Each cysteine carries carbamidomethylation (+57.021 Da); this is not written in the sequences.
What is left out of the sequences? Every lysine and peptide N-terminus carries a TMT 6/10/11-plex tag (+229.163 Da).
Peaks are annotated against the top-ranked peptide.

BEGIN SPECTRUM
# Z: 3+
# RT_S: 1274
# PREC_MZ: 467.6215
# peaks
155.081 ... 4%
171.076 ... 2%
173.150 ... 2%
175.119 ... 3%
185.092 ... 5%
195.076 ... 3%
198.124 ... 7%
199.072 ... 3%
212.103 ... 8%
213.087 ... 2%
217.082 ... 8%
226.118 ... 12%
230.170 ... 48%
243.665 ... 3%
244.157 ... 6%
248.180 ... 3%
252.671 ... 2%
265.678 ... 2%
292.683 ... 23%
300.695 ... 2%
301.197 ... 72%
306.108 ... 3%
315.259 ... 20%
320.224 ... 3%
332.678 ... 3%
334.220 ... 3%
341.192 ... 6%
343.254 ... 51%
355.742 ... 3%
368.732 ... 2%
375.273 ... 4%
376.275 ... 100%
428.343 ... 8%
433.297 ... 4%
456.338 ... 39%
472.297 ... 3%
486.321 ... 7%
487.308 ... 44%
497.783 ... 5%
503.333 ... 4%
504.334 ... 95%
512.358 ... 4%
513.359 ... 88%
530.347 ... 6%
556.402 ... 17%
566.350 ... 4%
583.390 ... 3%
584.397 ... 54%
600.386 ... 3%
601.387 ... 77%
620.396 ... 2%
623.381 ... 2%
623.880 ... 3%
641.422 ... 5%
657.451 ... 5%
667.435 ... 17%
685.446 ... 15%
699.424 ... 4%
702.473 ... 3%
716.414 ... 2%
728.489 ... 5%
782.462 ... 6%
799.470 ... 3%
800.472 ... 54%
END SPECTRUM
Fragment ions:
- y1, 376.275
- y2, 504.334
- y2(2+), 252.671
- y3, 601.387
- y3(2+), 301.197
- y4, 716.414
- b1, 343.254
- b2, 456.338
- b3, 513.359
- b4, 584.397
- b5, 685.446
- b6, 800.472
- y2-18, 486.321
- y2-17, 487.308
- y2-17(2+), 244.157
- y3-17(2+), 292.683
- b5-18, 667.435
- b6-18, 782.462
- a1, 315.259
- a2, 428.343
- a4, 556.402
- a5, 657.451
- internal DP-28, 185.092
- internal PQ-28, 198.124
- internal TD-18, 199.072
- internal DP, 213.087
- internal TD, 217.082
- internal PQ, 226.118
- tag ion, 230.170
Best match: LIGATDPQK
Conf.: firm, 99%
Monoisotopic mass: 1399.8441 Da
Precursor neutral mass: 1399.843 Da
Residues whose order the peaks leave open: none

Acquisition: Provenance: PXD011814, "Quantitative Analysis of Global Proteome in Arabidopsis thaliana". The sample derives from Arabidopsis thaliana. Recorded for this sample: material: seedling. Protease for the digest: trypsin. These are HCD spectra acquired on Q Exactive.